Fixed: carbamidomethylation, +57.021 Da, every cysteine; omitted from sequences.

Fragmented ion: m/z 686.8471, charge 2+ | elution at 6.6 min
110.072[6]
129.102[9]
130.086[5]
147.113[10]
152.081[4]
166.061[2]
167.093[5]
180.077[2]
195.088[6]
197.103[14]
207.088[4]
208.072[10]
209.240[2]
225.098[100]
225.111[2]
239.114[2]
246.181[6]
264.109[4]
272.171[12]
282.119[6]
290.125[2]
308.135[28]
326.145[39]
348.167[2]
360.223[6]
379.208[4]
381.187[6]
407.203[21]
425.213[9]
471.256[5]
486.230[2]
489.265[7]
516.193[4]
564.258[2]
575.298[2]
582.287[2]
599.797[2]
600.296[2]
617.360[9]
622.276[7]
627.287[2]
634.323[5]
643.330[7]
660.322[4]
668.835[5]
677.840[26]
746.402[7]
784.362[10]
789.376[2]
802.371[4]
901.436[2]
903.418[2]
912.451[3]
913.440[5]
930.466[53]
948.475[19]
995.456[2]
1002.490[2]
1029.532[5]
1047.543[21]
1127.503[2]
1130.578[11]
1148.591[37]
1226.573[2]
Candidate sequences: {"SHTVW[Oxidation]EKENVK": 0.90}
Modified residues: oxidation on W5
Formula: C60H93N17O20
Monoisotopic mass: 1371.6783 Da
Error: +1.0 ppm
Explained intensity: 79%
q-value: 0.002
Source protein: Myomesin-1 (MYOM1, P52179)
Peak identities:
- 225.098: b2
- 930.466: y7-H2O
- 326.145: b3
- 1148.591: y9
- 308.135: b3-H2O
- 677.840: prec-H2O^2
- 1047.543: y8
- 407.203: b4-H2O
- 948.475: y7
- 197.103: a2
- 1130.578: y9-H2O
- 147.113: y1
- 129.102: y1-H2O
- 425.213: b4
- 617.360: y5
- 643.330: y10^2
- 489.265: y4
- 746.402: y6
- 110.072: imm H
- 360.223: y3
- 246.181: y2
- 634.323: y10-H2O^2
- 130.086: y1-NH3
- 471.256: y4-H2O
- 1029.532: y8-H2O
- 207.088: b2-H2O
- 1127.503: b9
- 995.456: b8-H2O
- 1226.573: b10
- 564.258: b9^2
- 627.287: b5
- 239.114: int(HT)

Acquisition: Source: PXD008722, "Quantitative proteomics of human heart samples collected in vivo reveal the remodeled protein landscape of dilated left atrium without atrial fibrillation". Sample from Homo sapiens. Sample details: material: right atrium biopsy; clinical group: mitral valve regurgitation; fraction: 7. Enzymatic digestion was performed using trypsin. Data were collected with HCD fragmentation on Q Exactive.